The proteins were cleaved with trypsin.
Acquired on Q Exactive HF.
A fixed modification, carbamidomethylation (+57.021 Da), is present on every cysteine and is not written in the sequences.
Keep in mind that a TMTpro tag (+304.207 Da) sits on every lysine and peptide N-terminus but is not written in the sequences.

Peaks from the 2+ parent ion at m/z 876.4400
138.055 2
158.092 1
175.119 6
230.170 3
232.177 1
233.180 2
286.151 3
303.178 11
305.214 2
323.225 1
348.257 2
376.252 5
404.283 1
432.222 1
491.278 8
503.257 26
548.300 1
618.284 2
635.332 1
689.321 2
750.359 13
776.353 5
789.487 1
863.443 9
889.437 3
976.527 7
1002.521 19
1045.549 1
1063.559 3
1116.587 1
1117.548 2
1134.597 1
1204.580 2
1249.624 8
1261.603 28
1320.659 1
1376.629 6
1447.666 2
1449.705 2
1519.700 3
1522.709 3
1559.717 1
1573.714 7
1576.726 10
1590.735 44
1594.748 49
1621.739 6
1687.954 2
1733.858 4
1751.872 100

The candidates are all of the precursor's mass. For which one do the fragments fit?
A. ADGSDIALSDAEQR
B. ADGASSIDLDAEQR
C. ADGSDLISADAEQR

The answer is C, ADGSDLISADAEQR. The counts of b and y ions that match are 21 for A, 15 for B and 25 for C.

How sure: 0.99
Interpreted peaks:
- 175.119: y1
- 303.178: y2
- 432.222: y3
- 503.257: y4
- 618.284: y5
- 689.321: y6
- 776.353: y7
- 889.437: y8
- 1002.521: y9
- 1117.548: y10
- 1204.580: y11
- 1261.603: y12
- 1376.629: y13
- 376.252: b1
- 491.278: b2
- 548.300: b3
- 635.332: b4
- 750.359: b5
- 863.443: b6
- 976.527: b7
- 1063.559: b8
- 1134.597: b9
- 1249.624: b10
- 1320.659: b11
- 1449.705: b12
- 158.092: y1-NH3
- 286.151: y2-NH3
- 1045.549: b8-H2O
- 1116.587: b9-H2O
- 348.257: a1
- 1751.872: prec
- 305.214: cleaved tag